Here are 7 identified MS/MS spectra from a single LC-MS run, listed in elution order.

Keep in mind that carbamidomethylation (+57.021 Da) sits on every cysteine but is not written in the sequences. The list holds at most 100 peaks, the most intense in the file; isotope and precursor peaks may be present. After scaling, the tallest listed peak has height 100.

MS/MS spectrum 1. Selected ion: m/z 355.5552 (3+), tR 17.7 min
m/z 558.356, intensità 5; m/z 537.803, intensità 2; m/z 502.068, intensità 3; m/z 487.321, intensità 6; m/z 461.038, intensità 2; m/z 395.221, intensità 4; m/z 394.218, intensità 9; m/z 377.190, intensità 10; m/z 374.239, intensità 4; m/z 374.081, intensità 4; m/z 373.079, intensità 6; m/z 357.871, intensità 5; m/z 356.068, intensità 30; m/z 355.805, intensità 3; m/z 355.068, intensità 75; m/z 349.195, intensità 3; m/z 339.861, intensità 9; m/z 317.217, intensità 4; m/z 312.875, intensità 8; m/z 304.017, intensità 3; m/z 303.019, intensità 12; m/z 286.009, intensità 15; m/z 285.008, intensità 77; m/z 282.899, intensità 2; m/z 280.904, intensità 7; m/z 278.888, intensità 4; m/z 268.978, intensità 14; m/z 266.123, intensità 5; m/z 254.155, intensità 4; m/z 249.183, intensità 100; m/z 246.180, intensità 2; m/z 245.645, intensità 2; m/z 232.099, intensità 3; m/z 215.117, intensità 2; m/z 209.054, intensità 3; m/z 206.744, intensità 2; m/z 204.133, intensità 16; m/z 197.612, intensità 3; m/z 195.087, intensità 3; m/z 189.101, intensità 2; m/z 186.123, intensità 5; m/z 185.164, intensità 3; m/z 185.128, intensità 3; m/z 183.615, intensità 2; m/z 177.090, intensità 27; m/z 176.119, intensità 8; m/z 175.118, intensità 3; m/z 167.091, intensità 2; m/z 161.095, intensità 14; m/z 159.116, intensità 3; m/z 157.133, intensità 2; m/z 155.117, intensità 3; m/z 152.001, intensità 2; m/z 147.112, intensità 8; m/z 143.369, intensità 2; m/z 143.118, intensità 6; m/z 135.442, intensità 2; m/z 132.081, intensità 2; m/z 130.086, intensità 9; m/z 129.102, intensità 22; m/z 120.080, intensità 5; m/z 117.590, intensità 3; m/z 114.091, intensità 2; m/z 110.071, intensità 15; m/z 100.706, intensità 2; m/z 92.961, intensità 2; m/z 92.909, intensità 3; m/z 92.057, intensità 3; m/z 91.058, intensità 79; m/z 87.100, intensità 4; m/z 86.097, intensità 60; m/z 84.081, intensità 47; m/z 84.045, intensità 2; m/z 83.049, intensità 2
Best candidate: KAGHLALGIGK (prob. 99%)
Explained peaks:
86.097: imm. L/I
84.081: imm. K-NH3
129.102: y_1-H2O
204.133: y_2
110.071: imm. H
377.190: b_4-NH3
130.086: y_1-NH3
394.218: b_4
147.112: y_1
487.321: y_5
120.080: b_3-H2O^2
558.356: y_6
186.123: y_2-H2O
266.123: internal AGH
317.217: y_3
87.100: imm. L/I 13C
374.239: y_4
395.221: b_4 13C
254.155: b_5^2
197.612: b_4^2
189.101: b_4-NH3^2

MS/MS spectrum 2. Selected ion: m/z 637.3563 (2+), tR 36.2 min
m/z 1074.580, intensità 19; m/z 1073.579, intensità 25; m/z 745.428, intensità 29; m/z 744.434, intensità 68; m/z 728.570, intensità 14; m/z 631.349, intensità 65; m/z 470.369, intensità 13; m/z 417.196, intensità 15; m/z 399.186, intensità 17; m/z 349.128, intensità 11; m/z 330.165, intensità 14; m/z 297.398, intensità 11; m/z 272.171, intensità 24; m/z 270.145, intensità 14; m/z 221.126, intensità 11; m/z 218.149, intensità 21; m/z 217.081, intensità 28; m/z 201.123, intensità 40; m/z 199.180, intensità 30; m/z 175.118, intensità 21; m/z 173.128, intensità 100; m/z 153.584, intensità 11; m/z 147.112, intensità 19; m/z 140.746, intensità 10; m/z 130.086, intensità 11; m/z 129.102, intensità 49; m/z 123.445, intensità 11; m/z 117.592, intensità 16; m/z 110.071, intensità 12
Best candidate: SISEILGSSKPR (prob. 99%)
Explained peaks:
173.128: a_2
744.434: y_7
631.349: y_6
201.123: b_2
217.081: internal SE
272.171: y_2
175.118: y_1
399.186: b_4-H2O
417.196: b_4
330.165: internal ISE
270.145: b_3-H2O

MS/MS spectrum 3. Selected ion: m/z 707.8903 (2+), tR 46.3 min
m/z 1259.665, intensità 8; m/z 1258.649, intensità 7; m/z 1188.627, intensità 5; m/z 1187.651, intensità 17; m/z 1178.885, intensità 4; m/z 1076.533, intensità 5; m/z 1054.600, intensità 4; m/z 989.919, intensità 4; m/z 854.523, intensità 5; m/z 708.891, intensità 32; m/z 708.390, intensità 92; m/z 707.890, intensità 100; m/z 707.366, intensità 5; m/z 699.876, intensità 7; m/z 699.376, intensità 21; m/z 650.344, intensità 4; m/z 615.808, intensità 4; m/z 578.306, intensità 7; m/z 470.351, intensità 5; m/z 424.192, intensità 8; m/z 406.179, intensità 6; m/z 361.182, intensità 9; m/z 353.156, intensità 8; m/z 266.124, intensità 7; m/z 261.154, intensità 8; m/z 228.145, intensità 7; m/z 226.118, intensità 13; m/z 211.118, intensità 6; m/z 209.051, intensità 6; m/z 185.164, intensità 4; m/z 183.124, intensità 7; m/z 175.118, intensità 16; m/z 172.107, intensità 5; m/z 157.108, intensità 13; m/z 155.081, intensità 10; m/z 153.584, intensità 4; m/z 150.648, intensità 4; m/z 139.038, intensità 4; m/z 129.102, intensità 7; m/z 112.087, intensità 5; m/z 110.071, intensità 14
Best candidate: RAPVIAFVAEGER (prob. 90%)
Explained peaks:
707.890: p^2
708.390: p^2 13C
708.891: p^2 13C2
699.376: p-NH3^2
1187.651: y_11
175.118: y_1
157.108: y_1-H2O
361.182: y_3
699.876: p-NH3^2 13C
228.145: b_2
211.118: b_2-NH3
854.523: b_8
112.087: imm. R-NH3
1054.600: b_10

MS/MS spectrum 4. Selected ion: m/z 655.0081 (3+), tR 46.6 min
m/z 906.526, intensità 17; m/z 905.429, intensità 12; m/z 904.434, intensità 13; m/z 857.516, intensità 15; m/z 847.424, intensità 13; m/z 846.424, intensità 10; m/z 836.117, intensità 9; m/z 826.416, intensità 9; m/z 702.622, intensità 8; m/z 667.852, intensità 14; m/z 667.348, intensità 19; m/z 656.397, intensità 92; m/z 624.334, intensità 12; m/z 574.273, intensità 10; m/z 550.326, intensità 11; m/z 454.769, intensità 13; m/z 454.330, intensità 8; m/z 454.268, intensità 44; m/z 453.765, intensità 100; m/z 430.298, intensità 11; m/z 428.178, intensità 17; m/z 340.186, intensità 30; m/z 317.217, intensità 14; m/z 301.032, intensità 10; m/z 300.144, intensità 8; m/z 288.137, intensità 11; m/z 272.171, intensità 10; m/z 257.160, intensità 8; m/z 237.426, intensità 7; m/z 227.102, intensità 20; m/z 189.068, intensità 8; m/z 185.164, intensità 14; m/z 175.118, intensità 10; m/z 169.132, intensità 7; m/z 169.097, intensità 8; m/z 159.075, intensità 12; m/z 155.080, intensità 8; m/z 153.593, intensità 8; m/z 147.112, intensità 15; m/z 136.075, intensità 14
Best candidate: SALGMVAPGSADPAVPPNRR (prob. 90%)
Explained peaks:
453.765: y_8^2
454.268: y_8^2 13C
667.348: y_13^2
906.526: y_8
428.178: internal PGSAD
667.852: y_13^2 13C
454.769: y_8^2 13C2
159.075: b_2
288.137: internal GMV
846.424: y_17^2
175.118: y_1

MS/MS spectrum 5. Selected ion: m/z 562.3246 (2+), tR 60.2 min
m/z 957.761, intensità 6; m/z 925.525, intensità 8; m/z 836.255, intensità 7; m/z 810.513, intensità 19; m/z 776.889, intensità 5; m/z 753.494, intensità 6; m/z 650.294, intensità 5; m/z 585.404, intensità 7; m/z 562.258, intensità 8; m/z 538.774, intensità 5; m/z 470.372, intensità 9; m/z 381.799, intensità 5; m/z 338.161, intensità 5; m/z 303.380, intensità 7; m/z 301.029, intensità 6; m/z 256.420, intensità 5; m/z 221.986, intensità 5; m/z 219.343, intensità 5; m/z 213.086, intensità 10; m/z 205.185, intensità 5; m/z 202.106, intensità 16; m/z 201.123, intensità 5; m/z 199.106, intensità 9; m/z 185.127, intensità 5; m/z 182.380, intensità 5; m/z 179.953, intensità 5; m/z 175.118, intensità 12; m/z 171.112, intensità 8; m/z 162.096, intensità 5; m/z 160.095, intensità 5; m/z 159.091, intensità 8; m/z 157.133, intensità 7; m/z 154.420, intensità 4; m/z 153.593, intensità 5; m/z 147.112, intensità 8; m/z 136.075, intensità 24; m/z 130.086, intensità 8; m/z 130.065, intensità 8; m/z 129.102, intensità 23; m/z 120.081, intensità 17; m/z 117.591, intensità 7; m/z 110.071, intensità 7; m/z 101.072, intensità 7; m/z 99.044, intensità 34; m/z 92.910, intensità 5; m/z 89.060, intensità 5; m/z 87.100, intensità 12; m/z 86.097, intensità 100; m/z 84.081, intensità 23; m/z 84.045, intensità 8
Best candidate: TPDGPALALLR (prob. 99%)
Explained peaks:
86.097: imm. L/I
810.513: y_8
175.118: y_1
87.100: imm. L/I 13C
199.106: b_2
171.112: a_2
585.404: y_5
753.494: y_7

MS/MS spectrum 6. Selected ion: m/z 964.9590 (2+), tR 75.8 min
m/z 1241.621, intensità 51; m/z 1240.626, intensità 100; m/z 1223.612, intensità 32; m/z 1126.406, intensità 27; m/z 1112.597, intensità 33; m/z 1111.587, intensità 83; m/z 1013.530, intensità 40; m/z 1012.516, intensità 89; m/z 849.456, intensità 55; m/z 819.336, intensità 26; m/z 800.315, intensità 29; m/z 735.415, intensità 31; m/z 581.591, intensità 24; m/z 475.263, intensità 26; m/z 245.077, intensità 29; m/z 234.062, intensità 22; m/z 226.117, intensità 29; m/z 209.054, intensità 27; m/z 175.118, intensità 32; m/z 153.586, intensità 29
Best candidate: AMDENKEVYNFLASAAR (prob. 90%)
Explained peaks:
1240.626: y_11
1012.516: y_9
1111.587: y_10
849.456: y_8
1241.621: y_11 13C
1112.597: y_10 13C
1223.612: y_11-NH3
175.118: y_1
735.415: y_7
800.315: b_7-H2O
245.077: internal DE
475.263: y_5

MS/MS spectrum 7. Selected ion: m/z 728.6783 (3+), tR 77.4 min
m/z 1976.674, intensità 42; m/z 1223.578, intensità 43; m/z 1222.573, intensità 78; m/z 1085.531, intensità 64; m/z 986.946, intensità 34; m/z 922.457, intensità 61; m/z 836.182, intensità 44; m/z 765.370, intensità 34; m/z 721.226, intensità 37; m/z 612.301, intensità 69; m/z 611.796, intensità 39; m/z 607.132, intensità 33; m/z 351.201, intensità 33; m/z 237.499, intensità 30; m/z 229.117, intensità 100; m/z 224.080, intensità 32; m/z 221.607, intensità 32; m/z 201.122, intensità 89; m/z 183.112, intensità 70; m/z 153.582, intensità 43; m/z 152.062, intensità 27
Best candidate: LDSGEDVFVHYSALQGDGFK (prob. 90%)
Explained peaks:
229.117: b_2
201.122: a_2
1222.573: y_11
1085.531: y_10
922.457: y_9
1223.578: y_11 13C
611.796: y_11^2
351.201: y_3

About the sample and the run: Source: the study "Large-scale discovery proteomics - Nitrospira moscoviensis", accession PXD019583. Organism of origin: Nitrospira moscoviensis. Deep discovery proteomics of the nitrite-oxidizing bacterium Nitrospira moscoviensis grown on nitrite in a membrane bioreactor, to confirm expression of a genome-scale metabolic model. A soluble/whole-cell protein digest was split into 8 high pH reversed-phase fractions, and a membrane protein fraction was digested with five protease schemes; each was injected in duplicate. Conditions of this sample: run type: fraction series; strain: M-1; genome: NZ_CP011801.1; material: cells; medium: NOB mineral salts medium with nitrite; setting: membrane bioreactor, steady state; extract: soluble protein fraction, high pH reversed-phase fractionated; fraction: high pH fraction 5. Protein digestion was performed with trypsin. Instrument | Q Exactive.